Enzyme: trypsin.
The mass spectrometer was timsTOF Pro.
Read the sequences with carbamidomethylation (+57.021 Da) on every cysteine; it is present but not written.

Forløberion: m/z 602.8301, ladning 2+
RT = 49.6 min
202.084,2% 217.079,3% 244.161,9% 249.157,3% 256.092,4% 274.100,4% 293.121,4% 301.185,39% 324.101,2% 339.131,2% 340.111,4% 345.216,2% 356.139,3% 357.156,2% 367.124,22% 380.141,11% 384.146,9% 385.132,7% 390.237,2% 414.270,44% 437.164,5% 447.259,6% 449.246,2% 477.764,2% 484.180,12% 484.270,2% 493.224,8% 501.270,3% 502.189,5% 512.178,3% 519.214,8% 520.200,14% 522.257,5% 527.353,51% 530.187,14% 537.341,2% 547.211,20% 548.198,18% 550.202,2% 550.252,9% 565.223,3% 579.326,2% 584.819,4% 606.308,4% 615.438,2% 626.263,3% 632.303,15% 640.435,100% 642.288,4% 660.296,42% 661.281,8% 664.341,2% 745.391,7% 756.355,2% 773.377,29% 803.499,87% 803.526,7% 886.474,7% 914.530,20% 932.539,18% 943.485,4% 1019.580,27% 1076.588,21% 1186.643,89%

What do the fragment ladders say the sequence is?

Precursor m/z 602.8301, charge 2+, neutral mass 1203.646 Da.

y series from the C-terminal end, starting value H2O + H+ (19.018):
y2 244.161: +225.143 = maybe K + P; order not shown
y3 301.185: +57.024 = G
y4 414.270: +113.085 = L/I
y5 527.353: +113.083 = L/I
y6 640.435: +113.082 = L/I
y7 803.499: +163.064 = Y
y8 932.539: +129.040 = E
y9 1019.580: +87.041 = S
y10 1076.588: +57.008 = G
Subtract the last y ion from the whole peptide (MH+): 128.06 = Q

Putting the steps together: QGSEYLLLG<225.143>. This is not a full sequence. Leu and Ile weigh the same, so both are written L.

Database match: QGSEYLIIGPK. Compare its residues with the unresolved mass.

PK accounts for the 225.143 gap (calc. 225.148).
Peptide mass: 1203.650 Da (calculated).

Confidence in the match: 0.99
Marked peaks: {"217.08": "int(SE)", "244.16": "y(2)", "256.09": "b(3)-NH3", "274.10": "int(GSE)", "301.19": "y(3)", "380.14": "int(SEY)", "384.15": "b(4)-H2O", "385.13": "b(4)-NH3", "390.24": "int(YLI)", "414.27": "y(4)", "437.16": "int(GSEY)", "493.22": "int(SEYL)", "527.35": "y(5)", "547.21": "b(5)-H2O", "548.20": "b(5)-NH3", "565.22": "b(5)", "640.44": "y(6)", "660.30": "b(6)-H2O", "661.28": "b(6)-NH3", "773.38": "b(7)-H2O", "803.50": "y(7)", "914.53": "y(8)-H2O", "932.54": "y(8)", "943.49": "b(9)-H2O", "1019.58": "y(9)", "1076.59": "y(10)"}